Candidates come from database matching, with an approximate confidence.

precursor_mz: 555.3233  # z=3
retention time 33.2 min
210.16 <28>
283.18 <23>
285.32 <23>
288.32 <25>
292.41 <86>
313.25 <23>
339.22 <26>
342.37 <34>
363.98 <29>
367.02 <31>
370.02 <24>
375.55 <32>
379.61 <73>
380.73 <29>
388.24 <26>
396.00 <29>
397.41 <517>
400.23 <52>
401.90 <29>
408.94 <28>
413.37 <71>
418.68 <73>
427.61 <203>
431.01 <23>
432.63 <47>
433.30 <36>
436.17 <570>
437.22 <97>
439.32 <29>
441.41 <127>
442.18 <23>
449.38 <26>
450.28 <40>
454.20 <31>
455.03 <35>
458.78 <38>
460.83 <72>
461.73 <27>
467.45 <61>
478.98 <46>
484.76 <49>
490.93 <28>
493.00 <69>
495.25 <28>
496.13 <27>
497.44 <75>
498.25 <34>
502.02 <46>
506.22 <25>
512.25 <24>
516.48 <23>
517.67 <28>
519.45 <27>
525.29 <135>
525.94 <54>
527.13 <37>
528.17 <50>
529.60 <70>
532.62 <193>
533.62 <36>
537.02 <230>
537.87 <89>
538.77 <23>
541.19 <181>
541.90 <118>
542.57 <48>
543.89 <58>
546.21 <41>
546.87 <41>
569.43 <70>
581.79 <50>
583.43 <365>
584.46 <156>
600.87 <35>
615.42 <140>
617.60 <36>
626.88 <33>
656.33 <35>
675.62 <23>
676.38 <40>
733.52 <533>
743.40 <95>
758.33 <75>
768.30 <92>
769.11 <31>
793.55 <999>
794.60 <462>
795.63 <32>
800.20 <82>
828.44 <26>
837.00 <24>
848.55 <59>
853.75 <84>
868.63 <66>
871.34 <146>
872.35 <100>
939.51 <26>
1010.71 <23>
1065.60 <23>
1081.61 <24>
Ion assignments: 288.32 = y2, 583.43 = y5, 292.41 = y5++, 793.55 = y7, 397.41 = y7++, 525.29 = y10++, 768.30 = y15++, 615.42 = b7, 743.40 = b8, 800.20 = b9, 871.34 = b10, 436.17 = b10++, 1081.61 = b12, 541.19 = b12++, 532.62 = b12-H2O++, 584.46 = y5 isotope, 794.60 = y7 isotope, 872.35 = b10 isotope
Matches:
- GASSQALQGAPLPVVIR (secure, 99%)
Modified residues: none | Formula: C73H126N22O22 | Precursor mass error: +3.8 ppm | Bond coverage: 7 of 16 | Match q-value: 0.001 | Observed mass: 1662.948 Da

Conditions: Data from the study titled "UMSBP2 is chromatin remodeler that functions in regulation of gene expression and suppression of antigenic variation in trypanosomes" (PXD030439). The sample derives from Trypanosoma brucei. The sample: material: cell lysate; treatment: affinity pull-down with TbUMSBP2 bait; extract: high-salt eluate, SDS-PAGE gel band, tryptic digest. Proteins were proteolysed with trypsin. Recorded with CID fragmentation (instrument: LTQ Orbitrap). Fragment masses are of low resolution, good to about 0.5 m/z.